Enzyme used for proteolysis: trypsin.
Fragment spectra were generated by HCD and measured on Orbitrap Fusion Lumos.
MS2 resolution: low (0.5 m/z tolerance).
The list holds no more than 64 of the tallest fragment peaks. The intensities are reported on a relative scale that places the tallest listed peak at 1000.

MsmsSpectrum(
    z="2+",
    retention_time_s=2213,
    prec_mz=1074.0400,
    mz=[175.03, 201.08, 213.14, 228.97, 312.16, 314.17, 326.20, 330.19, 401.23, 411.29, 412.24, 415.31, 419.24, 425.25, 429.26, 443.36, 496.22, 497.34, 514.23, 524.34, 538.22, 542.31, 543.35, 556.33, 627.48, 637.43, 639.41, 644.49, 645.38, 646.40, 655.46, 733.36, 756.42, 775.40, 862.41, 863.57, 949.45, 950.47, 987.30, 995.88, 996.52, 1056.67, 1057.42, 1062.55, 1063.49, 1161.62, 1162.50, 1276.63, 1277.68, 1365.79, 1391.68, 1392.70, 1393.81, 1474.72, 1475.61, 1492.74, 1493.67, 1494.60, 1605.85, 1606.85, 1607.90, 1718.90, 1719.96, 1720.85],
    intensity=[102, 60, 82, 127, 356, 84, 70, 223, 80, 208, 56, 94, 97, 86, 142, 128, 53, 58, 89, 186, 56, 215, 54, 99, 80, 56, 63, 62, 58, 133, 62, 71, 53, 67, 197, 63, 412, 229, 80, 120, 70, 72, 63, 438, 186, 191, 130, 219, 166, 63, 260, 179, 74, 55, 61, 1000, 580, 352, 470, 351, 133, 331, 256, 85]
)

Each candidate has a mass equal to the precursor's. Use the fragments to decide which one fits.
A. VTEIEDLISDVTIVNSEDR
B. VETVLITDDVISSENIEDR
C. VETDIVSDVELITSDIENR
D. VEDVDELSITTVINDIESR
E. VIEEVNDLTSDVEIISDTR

The answer is VETVLITDDVISSENIEDR, option B. Matching b and y ions: 5 for A, 19 for B, 6 for C, 4 for D and 3 for E.

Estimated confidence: 99%
Fragment assignments:
175.03 y1
201.08 a2
228.97 b2
312.16 b3-H2O
330.19 b3
401.23 a4 or y3-H2O
411.29 b4-H2O
419.24 y3
429.26 b4
514.23 y4-H2O or a5
524.34 b5-H2O
542.31 b5
543.35 b5 isotope
627.48 a6
637.43 b6-H2O
646.40 y5
655.46 b6
756.42 b7
775.40 y6
862.41 y7
863.57 y7 isotope
949.45 y8
950.47 y8 isotope
1062.55 y9
1063.49 y9 isotope
1161.62 y10
1162.50 y10 isotope
1276.63 y11
1277.68 y11 isotope
1391.68 y12
1392.70 y12 isotope
1474.72 y13-H2O
1475.61 y13-NH3
1492.74 y13
1493.67 y13 isotope
1605.85 y14
1606.85 y14 isotope
1718.90 y15
1719.96 y15 isotope